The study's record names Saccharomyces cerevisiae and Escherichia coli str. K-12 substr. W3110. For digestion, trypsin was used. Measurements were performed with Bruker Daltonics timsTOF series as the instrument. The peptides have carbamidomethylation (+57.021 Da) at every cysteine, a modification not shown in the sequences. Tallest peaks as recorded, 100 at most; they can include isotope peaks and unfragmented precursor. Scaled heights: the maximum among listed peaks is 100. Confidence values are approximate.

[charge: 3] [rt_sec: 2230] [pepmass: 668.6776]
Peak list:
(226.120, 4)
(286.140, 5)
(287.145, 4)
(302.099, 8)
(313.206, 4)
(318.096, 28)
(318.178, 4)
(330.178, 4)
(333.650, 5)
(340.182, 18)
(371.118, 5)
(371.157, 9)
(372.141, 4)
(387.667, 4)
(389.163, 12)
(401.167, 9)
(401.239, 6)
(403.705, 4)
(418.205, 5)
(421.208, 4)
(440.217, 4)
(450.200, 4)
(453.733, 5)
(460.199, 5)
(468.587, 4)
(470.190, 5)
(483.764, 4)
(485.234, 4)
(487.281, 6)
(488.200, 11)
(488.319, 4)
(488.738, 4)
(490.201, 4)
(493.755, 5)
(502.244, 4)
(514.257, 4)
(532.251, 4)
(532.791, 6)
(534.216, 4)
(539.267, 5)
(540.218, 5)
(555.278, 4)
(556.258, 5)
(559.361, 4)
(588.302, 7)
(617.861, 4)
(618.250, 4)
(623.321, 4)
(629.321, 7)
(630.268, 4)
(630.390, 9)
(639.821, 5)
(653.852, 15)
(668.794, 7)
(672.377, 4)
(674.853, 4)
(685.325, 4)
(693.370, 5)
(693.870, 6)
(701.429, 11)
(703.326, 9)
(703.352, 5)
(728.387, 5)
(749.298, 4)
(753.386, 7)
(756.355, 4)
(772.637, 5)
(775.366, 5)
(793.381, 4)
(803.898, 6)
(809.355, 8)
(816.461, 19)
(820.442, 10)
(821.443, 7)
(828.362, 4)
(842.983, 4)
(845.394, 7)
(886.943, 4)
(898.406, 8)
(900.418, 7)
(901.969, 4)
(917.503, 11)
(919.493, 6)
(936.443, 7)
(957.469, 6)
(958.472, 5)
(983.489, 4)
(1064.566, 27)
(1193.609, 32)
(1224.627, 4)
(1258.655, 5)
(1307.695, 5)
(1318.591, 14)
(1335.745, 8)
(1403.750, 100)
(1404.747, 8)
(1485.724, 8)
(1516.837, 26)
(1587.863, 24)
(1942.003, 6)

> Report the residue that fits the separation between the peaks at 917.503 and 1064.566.
The gap is 147.063, which matches phenylalanine (F), residue mass 147.068.

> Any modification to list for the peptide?
No, nothing to report.

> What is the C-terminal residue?
It is lysine (K).

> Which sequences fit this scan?
SDDVALPLEFTDAAANKVK
Probability correct: 99%
Close rivals: n/a

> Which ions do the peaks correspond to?
286.140 int DVA, 318.096 b3, 401.167 int DDVA, 470.190 b5-H2O, 488.200 b5, 488.319 y4, 532.791 y10^2, 559.361 y5, 588.302 y11-H2O^2, 630.390 y6, 653.852 y12^2, 693.370 y13-H2O^2, 693.870 y13-NH3^2, 701.429 y7, 703.326 int PLEFTD, 816.461 y8, 917.503 y9, 1064.566 y10, 1193.609 y11, 1403.750 y13, 1404.747 y13 13C, 1516.837 y14, 1587.863 y15